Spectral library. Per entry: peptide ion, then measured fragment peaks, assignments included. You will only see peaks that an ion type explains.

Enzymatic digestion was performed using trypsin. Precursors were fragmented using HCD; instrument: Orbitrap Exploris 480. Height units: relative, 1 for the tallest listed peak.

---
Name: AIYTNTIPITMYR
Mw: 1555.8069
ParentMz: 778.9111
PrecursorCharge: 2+
msms:
- [136.076, 1.00, "imm(Y)"]
- [157.134, 0.65, "a2"]
- [1209.632, 0.40, "y10"]
- [1108.582, 0.40, "y9"]
- [185.128, 0.35, "b2"]
- [893.491, 0.35, "y7"]
- [994.536, 0.32, "y8"]
- [1373.701, 0.20, "y11 iso1"]
- [265.119, 0.18, "YT internal"]
- [1372.689, 0.18, "y11"]
- [175.119, 0.15, "y1"]
- [237.123, 0.15, "YT-CO internal"]
- [299.135, 0.13, "TNT-H2O internal"]
- [570.269, 0.12, "y4"]
- [763.384, 0.11, "y6-NH3"]
- [216.098, 0.11, "TN internal"]
- [348.191, 0.10, "b3"]
- [646.322, 0.09, "b6-H2O"]
- [1091.560, 0.09, "y9-NH3"]
- [1192.609, 0.09, "y10-NH3"]
- [317.146, 0.08, "TNT internal"]
- [480.209, 0.08, "YTNT internal"]
- [379.162, 0.07, "YTN internal"]
- [198.088, 0.07, "TN-H2O internal"]
- [449.239, 0.06, "b4"]
- [1090.575, 0.06, "y9-H2O"]
- [247.107, 0.06, "YT-H2O internal"]
- [361.149, 0.05, "YTN-H2O internal"]
- [338.183, 0.05, "y2"]
- [431.229, 0.05, "b4-H2O"]
- [683.352, 0.05, "y5"]
Probability correct: 99%

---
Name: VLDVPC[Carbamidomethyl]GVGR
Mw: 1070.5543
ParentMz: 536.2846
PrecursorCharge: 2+
msms:
- [645.313, 1.00, "y6"]
- [328.186, 0.55, "b3"]
- [185.165, 0.46, "a2"]
- [859.409, 0.45, "y8"]
- [213.159, 0.25, "b2"]
- [744.377, 0.19, "y7"]
- [323.160, 0.14, "y6^2+"]
- [229.118, 0.09, "LD internal"]
- [175.119, 0.06, "y1"]
- [972.495, 0.06, "y9"]
- [201.123, 0.05, "LD-CO internal"]
- [548.261, 0.05, "y5"]
- [628.286, 0.05, "y6-NH3"]
- [232.142, 0.04, "y2"]
- [388.231, 0.04, "y4"]
- [258.092, 0.03, "PC[Carbamidomethyl] internal"]
- [414.180, 0.03, "VPC[Carbamidomethyl]G internal"]
Probability correct: 99%

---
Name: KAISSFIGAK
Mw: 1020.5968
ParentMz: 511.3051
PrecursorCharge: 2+
msms:
- [129.102, 1.00, "y1-H2O"]
- [893.507, 0.30, "y9"]
- [822.472, 0.26, "y8"]
- [709.387, 0.24, "y7"]
- [147.113, 0.16, "y1"]
- [275.171, 0.15, "y3"]
- [130.086, 0.10, "y1-NH3"]
- [388.254, 0.08, "y4"]
- [201.123, 0.08, "y2-NH3"]
- [183.113, 0.07, "b2-NH3"]
- [502.797, 0.07, "prec-NH3^2+"]
- [200.139, 0.06, "b2"]
- [622.358, 0.05, "y6"]
- [120.081, 0.05, "imm(F)"]
- [258.145, 0.05, "y3-NH3"]
Probability correct: 99%

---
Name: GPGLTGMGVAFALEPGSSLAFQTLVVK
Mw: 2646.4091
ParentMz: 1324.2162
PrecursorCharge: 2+
msms:
- [1346.768, 1.00, "y13"]
- [1301.656, 0.29, "b14"]
- [1475.811, 0.27, "y14"]
- [1878.039, 0.24, "y18"]
- [1659.936, 0.23, "y16"]
- [752.376, 0.21, "b9-H2O"]
- [1588.894, 0.21, "y15"]
- [1807.009, 0.19, "y17"]
- [596.286, 0.15, "b7-H2O"]
- [770.385, 0.15, "b9"]
- [834.512, 0.14, "y7"]
- [212.103, 0.14, "b3"]
- [841.424, 0.13, "b10"]
- [742.389, 0.12, "a9"]
- [614.296, 0.12, "b7"]
- [147.113, 0.12, "y1"]
- [823.413, 0.12, "b10-H2O"]
- [1172.617, 0.12, "b13"]
- [426.236, 0.11, "b5"]
- [1059.528, 0.11, "b12"]
- [988.494, 0.11, "b11"]
- [246.181, 0.10, "y2"]
- [970.482, 0.10, "b11-H2O"]
Probability correct: 99%